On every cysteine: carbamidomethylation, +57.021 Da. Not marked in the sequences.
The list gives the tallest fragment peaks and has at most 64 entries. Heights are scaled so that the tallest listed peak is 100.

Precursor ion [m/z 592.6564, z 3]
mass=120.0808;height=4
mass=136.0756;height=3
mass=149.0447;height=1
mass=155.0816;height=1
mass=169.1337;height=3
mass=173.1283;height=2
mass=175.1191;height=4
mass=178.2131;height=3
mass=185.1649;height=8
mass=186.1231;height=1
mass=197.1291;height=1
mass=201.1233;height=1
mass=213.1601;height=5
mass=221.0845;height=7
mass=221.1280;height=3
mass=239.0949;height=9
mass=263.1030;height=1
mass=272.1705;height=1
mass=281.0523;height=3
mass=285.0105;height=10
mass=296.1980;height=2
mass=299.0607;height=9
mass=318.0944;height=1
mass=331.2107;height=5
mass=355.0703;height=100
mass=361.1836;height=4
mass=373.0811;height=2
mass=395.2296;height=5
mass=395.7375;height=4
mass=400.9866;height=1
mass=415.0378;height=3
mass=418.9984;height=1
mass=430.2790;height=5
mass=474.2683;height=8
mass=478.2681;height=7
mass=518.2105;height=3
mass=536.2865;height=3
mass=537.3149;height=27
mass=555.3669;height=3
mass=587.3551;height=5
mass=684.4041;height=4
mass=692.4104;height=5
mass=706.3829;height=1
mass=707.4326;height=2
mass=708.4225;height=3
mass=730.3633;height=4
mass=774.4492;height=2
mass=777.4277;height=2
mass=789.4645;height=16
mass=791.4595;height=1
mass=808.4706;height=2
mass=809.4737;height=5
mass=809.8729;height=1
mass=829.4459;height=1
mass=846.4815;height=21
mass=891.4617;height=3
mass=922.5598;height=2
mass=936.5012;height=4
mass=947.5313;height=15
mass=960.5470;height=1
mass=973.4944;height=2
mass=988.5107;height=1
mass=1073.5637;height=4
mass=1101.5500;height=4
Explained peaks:
  136.0756 immonium Y
  175.1191 y1
  185.1649 a2
  213.1601 b2
  296.1980 b3-H2O
  318.0944 int SDD
  331.2107 y3
  395.2296 y7²⁺
  430.2790 y4
  474.2683 y9²⁺
  692.4104 y6
  730.3633 b7
  789.4645 y7
  846.4815 y8
  947.5313 y9
Call: LVTVSDDVTGPVYVGVR
How sure: 99%
Other candidates: none close
PTMs: none | Theoretical neutral mass: 1774.9465 Da | Precursor mass error: +0.5 ppm | Explained intensity: 28% | Protein match: Sortilin-related receptor (LOC113495973, A0A7E5VR08) | Residues: 2224-2240 | Organism: Trichoplusia ni | Neutral mass: 1774.947 Da

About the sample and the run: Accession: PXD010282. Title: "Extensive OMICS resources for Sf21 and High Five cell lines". Organisms in this study: Spodoptera frugiperda and Trichoplusia ni. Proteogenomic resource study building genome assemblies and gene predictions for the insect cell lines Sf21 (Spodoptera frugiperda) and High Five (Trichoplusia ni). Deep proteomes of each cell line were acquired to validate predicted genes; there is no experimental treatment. Conditions of this sample: strain: High Five; material: cells; extract: tryptic peptides, high pH reversed-phase prefractionated; method: MaxQuant Andromeda peak list, HCD FTMS. The digesting enzyme was trypsin. Processing: isotope clusters collapsed and converted to charge 1; other peaks left as measured.